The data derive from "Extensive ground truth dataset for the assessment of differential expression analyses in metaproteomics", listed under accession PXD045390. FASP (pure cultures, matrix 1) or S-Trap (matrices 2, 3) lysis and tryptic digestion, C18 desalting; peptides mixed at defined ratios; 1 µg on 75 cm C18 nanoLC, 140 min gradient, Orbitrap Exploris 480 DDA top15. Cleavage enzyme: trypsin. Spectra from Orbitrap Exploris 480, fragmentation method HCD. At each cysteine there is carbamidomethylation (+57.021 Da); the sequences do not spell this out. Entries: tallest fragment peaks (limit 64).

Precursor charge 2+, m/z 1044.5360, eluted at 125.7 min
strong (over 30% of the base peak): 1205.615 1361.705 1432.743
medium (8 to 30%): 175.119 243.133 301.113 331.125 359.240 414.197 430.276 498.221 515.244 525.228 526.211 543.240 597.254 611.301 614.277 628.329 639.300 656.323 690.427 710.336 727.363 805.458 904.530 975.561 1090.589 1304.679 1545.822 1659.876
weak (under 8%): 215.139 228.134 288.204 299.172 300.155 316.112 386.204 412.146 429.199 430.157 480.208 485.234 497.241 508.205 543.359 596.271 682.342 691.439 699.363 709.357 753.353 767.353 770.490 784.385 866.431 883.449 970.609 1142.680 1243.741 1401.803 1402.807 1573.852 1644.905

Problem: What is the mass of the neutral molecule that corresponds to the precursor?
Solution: 2087.057 Da, found by subtracting 1.00728 from the m/z and multiplying the difference by 2.

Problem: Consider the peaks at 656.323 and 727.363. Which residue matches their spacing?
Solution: The gap is 71.040, which matches alanine (A), residue mass 71.037.

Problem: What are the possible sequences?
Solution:
- IEGENLAGVDDAVDFIAALR, very strong

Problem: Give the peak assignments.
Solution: 175.119 -> y1, 215.139 -> a2, 228.134 -> int(NL), 243.133 -> b2, 288.204 -> y2, 299.172 -> int(NLA), 300.155 -> b3, 301.113 -> int(GEN), 316.112 -> int(EGE), 359.240 -> y3, 414.197 -> int(GENL), 429.199 -> b4, 430.157 -> int(EGEN), 430.276 -> y4, 525.228 -> b5-H2O, 526.211 -> b5-NH3, 543.240 -> b5, 543.359 -> y5, 628.329 -> a6, 639.300 -> b6-NH3, 656.323 -> b6, 690.427 -> y6, 699.363 -> a7, 709.357 -> b7-H2O, 710.336 -> b7-NH3, 727.363 -> b7, 767.353 -> b8-NH3, 784.385 -> b8, 805.458 -> y7, 866.431 -> b9-NH3, 883.449 -> b9, 904.530 -> y8, 975.561 -> y9, 1090.589 -> y10, 1205.615 -> y11, 1304.679 -> y12, 1361.705 -> y13, 1432.743 -> y14, 1545.822 -> y15, 1659.876 -> y16
Further peaks fit a co-eluting peptide: TNDIAGDGTTTATVLAQAIVR, charge 2, m/z 1044.55; its peaks: 331.125 -> b3, 515.244 -> b5, 770.490 -> y7, 970.609 -> y9, 1243.741 -> y12, 1401.803 -> y14, 1573.852 -> y16